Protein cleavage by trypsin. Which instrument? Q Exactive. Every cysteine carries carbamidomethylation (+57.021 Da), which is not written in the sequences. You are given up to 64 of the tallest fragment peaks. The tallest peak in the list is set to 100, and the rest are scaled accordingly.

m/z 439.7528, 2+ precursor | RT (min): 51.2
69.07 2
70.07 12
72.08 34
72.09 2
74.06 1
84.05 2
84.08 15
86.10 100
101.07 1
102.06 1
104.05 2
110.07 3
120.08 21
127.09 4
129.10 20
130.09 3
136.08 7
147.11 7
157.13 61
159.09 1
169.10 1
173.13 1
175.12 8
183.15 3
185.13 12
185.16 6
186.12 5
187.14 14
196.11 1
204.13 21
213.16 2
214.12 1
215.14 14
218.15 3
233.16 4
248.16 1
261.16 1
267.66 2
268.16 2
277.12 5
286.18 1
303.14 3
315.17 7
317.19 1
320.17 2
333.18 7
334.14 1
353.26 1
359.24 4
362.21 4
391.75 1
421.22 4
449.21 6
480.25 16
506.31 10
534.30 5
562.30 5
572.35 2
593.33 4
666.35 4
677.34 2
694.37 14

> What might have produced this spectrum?
AITIFEGK 0.99

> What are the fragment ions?
86.10: Imm-L/I, 157.13: a2+, 204.13: y2+, 120.08: Imm-F, 129.10: y1-H2O+, 480.25: y4+, 84.08: Imm-K-NH3, 215.14: int IT, 694.37: y6+, 187.14: int IT-CO, 185.13: b2+, 315.17: y3-H2O+, 333.18: y3+, 147.11: y1+, 277.12: int FE, 186.12: y2-H2O+, 362.21: int TIF, 593.33: y5+, 233.16: int IF-CO, 130.09: y1-NH3+, 268.16: b3-H2O+, 84.05: Imm-E-H2O, 677.34: y6-NH3+, 102.06: Imm-E, 261.16: int IF, 286.18: b3+, 74.06: Imm-T

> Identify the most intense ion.
m/z 86.10 corresponds to Imm-L/I, i.e. the immonium ion of leucine or isoleucine.